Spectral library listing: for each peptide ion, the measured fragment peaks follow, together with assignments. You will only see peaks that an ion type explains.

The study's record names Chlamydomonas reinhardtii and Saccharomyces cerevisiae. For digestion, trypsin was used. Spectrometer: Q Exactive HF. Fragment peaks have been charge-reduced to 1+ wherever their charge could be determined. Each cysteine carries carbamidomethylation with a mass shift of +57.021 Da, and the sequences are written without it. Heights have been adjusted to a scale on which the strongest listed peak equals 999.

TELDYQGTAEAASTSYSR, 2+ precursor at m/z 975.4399
136.076 101 imm Y
175.119 78 y1
203.103 155 a2
213.088 29 b2-H2O
229.120 24 internal LD
231.098 397 b2
251.104 26 internal SY
262.152 25 y2
279.099 27 internal DY
292.129 73 internal YQ
326.172 22 b3-H2O
344.182 54 b3
425.214 42 y3
441.202 55 b4-H2O
459.209 155 b4
512.248 81 y4
594.277 46 a5
604.259 21 b5-H2O
613.293 65 y5
622.273 40 b5
700.326 190 y6
732.320 28 b6-H2O
771.362 188 y7
842.400 279 y8
971.443 290 y9
1042.479 360 y10
1143.521 192 y11
1182.543 100 y12-H2O
1200.549 999 y12
1310.597 47 y13-H2O
1311.587 145 y13-NH3
1328.610 378 y13
1491.671 191 y14
1589.679 20 y15-NH3
1606.708 83 y15
Estimated confidence: 0.99